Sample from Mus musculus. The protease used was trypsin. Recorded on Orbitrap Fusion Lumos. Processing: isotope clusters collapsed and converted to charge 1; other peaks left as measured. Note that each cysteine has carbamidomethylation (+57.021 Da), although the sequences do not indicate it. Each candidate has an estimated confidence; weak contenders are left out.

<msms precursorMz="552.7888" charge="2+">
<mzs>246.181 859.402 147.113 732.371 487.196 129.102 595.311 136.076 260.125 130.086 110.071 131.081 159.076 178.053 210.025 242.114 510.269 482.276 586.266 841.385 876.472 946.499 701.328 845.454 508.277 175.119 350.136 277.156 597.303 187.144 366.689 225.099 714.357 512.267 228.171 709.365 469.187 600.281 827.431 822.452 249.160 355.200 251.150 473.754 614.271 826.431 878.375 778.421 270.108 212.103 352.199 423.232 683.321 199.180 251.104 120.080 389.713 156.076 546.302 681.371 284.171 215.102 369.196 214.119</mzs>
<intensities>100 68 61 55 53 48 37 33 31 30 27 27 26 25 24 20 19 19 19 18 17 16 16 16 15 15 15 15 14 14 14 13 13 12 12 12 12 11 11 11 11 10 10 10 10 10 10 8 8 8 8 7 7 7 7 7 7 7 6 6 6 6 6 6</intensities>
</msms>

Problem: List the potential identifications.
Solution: SATLHSFDVK
Reliability: 99%

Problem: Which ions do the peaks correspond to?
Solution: 110.071 -> imm(H) | 120.080 -> imm(F) | 129.102 -> y1-H2O | 130.086 -> y1-NH3 | 131.081 -> a2 | 147.113 -> y1 | 159.076 -> b2 | 215.102 -> internal DV | 225.099 -> internal HS | 228.171 -> y2-H2O | 242.114 -> b3-H2O | 246.181 -> y2 | 251.150 -> internal LH | 260.125 -> b3 | 350.136 -> internal SFD | 352.199 -> internal TLH | 355.200 -> b4-H2O | 366.689 -> y6++ | 423.232 -> y7++ | 473.754 -> y8++ | 482.276 -> a5 | 487.196 -> internal HSFD | 508.277 -> y4 | 510.269 -> b5 | 595.311 -> y5 | 597.303 -> b6 | 714.357 -> y6-H2O | 732.371 -> y6 | 841.385 -> b8-H2O | 845.454 -> y7 | 859.402 -> b8 | 946.499 -> y8

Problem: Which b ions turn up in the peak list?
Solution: b2, b3, b5, b6 and b8.

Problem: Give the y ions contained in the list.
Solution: y1, y2, y4, y5, y6, y7 and y8.